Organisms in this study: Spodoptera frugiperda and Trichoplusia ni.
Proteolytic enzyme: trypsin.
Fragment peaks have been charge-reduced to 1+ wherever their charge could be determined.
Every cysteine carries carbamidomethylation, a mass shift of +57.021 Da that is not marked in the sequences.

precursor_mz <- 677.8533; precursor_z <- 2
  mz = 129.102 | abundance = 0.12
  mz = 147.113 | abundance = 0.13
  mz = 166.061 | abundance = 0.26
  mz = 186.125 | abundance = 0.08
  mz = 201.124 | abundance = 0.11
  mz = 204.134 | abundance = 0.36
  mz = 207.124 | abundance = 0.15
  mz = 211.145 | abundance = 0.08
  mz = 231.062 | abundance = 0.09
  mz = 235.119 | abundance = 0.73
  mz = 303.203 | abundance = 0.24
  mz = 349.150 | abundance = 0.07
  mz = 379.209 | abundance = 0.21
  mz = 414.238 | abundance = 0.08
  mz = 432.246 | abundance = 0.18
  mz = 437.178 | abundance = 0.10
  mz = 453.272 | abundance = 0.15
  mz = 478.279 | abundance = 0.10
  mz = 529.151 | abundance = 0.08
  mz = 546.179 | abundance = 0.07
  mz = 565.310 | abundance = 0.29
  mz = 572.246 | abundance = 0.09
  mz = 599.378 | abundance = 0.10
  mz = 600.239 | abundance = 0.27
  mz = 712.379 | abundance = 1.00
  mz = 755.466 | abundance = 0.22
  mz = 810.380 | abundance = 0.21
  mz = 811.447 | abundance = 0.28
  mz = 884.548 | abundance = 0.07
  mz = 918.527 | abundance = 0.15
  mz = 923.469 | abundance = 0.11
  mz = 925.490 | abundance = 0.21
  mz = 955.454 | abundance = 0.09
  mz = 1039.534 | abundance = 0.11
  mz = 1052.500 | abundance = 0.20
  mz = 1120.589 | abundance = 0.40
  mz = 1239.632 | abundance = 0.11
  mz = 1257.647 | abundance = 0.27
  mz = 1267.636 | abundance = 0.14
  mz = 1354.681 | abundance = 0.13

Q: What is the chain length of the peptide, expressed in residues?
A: It has 12 residues.

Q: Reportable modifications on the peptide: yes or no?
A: None to report.

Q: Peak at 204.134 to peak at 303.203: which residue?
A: The spacing comes out at 99.069. That corresponds to valine (V), residue mass 99.068.

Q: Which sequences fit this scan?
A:
  PHSDYPLIEVGK | confident, 99%

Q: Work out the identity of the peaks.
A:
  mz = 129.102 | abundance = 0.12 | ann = y1-18
  mz = 147.113 | abundance = 0.13 | ann = y1
  mz = 166.061 | abundance = 0.26 | ann = ?
  mz = 186.125 | abundance = 0.08 | ann = y2-18
  mz = 201.124 | abundance = 0.11 | ann = ?
  mz = 204.134 | abundance = 0.36 | ann = y2
  mz = 207.124 | abundance = 0.15 | ann = a2
  mz = 211.145 | abundance = 0.08 | ann = internal-PL
  mz = 231.062 | abundance = 0.09 | ann = ?
  mz = 235.119 | abundance = 0.73 | ann = b2
  mz = 303.203 | abundance = 0.24 | ann = y3
  mz = 349.150 | abundance = 0.07 | ann = b6^2
  mz = 379.209 | abundance = 0.21 | ann = ?
  mz = 414.238 | abundance = 0.08 | ann = y4-18
  mz = 432.246 | abundance = 0.18 | ann = y4
  mz = 437.178 | abundance = 0.10 | ann = b4
  mz = 453.272 | abundance = 0.15 | ann = internal-PLIE
  mz = 478.279 | abundance = 0.10 | ann = ?
  mz = 529.151 | abundance = 0.08 | ann = ?
  mz = 546.179 | abundance = 0.07 | ann = ?
  mz = 565.310 | abundance = 0.29 | ann = ?
  mz = 572.246 | abundance = 0.09 | ann = a5
  mz = 599.378 | abundance = 0.10 | ann = ?
  mz = 600.239 | abundance = 0.27 | ann = b5
  mz = 712.379 | abundance = 1.00 | ann = ?
  mz = 755.466 | abundance = 0.22 | ann = y7
  mz = 810.380 | abundance = 0.21 | ann = b7
  mz = 811.447 | abundance = 0.28 | ann = ?
  mz = 884.548 | abundance = 0.07 | ann = ?
  mz = 918.527 | abundance = 0.15 | ann = y8
  mz = 923.469 | abundance = 0.11 | ann = b8
  mz = 925.490 | abundance = 0.21 | ann = ?
  mz = 955.454 | abundance = 0.09 | ann = ?
  mz = 1039.534 | abundance = 0.11 | ann = ?
  mz = 1052.500 | abundance = 0.20 | ann = b9
  mz = 1120.589 | abundance = 0.40 | ann = y10
  mz = 1239.632 | abundance = 0.11 | ann = y11-18
  mz = 1257.647 | abundance = 0.27 | ann = y11
  mz = 1267.636 | abundance = 0.14 | ann = ?
  mz = 1354.681 | abundance = 0.13 | ann = ?

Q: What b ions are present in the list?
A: b2, b4, b5, b6, b7, b8 and b9.

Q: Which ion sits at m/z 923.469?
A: At m/z 923.469: b8, corresponding to the first 8 residues (PHSDYPLI), charge 1+.

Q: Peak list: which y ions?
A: y1, y2, y3, y4, y7, y8, y10 and y11.

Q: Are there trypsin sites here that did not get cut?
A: None were missed.